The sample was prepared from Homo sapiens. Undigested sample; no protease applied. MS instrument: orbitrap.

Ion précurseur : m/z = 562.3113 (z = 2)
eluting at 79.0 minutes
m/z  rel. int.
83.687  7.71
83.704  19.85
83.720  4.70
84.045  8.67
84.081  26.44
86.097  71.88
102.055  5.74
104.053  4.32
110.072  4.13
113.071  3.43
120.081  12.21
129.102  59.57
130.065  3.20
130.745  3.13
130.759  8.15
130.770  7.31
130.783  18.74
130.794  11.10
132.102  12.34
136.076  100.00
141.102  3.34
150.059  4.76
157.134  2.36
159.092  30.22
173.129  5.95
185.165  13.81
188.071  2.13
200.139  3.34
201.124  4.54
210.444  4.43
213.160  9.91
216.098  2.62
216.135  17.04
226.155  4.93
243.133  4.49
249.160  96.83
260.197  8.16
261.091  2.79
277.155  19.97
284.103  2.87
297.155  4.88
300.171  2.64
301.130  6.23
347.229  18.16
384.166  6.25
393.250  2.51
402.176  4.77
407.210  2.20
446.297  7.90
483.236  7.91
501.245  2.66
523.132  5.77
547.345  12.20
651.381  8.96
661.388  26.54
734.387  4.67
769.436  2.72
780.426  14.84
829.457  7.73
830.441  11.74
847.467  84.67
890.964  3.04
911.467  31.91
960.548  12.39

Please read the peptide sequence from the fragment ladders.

The precursor is at m/z 562.3113, its charge is 2+, and its neutral mass is 1122.608 Da.

y fragments, read from the C-terminus, starting with one water and one proton (19.018):
y1 132.102: +113.084 = L/I
y2 260.197: +128.095 = K
y3 347.229: +87.032 = S
y4 446.297: +99.068 = V
y5 547.345: +101.048 = T
y6 661.388: +114.043 = N
y7 847.467: +186.079 = W
y8 960.548: +113.081 = L/I
From the end of the y ladder to the whole peptide (MH+): 163.07 = Y

The match is the peptide YLWNTVSKL. Its calculated mass is 1122.607 Da. The ladders do not distinguish L from I.

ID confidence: very strong, 99%
Interpreted peaks: {"imm. K-NH3": 84.081, "imm. L/I": 86.097, "y1": 132.102, "imm. Y": 136.076, "imm. W": 159.092, "TV-CO internal": 173.129, "TV internal": 201.124, "NT internal": 216.098, "SK internal": 216.135, "a2": 249.160, "y2": 260.197, "b2": 277.155, "LW internal": 300.171, "WN internal": 301.130, "y3": 347.229, "WNT-H2O internal": 384.166, "WNT internal": 402.176, "y4": 446.297, "WNTV internal": 501.245, "y5": 547.345, "y6": 661.388, "y7-H2O": 829.457, "y7-NH3": 830.441, "y7": 847.467, "y8": 960.548}